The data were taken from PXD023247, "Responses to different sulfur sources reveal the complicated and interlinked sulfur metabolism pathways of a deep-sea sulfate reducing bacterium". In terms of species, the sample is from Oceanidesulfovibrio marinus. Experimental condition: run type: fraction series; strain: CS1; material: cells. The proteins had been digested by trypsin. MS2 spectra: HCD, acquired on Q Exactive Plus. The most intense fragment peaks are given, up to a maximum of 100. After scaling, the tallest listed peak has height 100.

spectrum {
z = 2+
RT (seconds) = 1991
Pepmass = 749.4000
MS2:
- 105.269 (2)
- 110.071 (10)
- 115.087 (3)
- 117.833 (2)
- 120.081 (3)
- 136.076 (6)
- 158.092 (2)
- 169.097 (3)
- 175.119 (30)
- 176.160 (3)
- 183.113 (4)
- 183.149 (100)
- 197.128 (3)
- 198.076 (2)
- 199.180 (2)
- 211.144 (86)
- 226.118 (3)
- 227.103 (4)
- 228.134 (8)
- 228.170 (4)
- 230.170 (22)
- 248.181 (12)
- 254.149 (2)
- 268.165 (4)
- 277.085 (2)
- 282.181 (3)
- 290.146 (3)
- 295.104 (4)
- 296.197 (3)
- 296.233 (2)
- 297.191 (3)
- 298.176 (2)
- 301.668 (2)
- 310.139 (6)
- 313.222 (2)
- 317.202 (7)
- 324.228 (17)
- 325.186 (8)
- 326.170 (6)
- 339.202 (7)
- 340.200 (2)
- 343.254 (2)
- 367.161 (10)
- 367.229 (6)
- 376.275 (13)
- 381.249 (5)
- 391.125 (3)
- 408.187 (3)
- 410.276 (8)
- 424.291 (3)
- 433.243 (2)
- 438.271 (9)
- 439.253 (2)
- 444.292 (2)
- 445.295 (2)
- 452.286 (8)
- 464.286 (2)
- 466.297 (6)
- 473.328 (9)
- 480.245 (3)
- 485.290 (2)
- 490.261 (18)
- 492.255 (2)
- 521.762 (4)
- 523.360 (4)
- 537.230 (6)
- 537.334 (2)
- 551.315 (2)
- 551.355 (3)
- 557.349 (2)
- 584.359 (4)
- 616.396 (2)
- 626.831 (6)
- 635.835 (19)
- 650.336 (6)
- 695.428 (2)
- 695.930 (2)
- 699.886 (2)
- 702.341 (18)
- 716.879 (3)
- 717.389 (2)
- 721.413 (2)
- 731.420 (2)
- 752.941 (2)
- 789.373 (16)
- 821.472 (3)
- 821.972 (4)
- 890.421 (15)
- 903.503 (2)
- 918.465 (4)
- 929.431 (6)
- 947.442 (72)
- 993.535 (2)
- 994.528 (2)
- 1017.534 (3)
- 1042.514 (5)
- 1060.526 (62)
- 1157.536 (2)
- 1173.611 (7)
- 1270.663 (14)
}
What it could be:
1) AGVPIIGTSPDSIDR (near certain)
PTMs: none
Formula: C64H108N18O23
Explained intensity: 44%
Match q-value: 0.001
Protein: Carbamoyl phosphate synthase large chain (carB, A0ABX6NID7)
Residues: 670-684
Protein's organism: Oceanidesulfovibrio marinus
Precursor neutral mass: 1496.785 Da
Peak assignments: y9 = 947.442; y10 = 1060.526; y1 = 175.119; y12 2+ = 635.835; y4 = 490.261; y6 = 702.341; internal-PII = 324.228; y7 = 789.373; y8 = 890.421; y12 = 1270.663; b5 = 438.271; b4 = 325.186; a5 = 410.276; b3 = 228.134; y11 = 1173.611; y12-H2O 2+ = 626.831; y9-H2O = 929.431; y10-H2O = 1042.514; internal-PIIG = 381.249; a6 = 523.360; y10-H2O 2+ = 521.762; a4 = 297.191; y2 = 290.146; b6 = 551.355; internal-GVP = 254.149; y1-NH3 = 158.092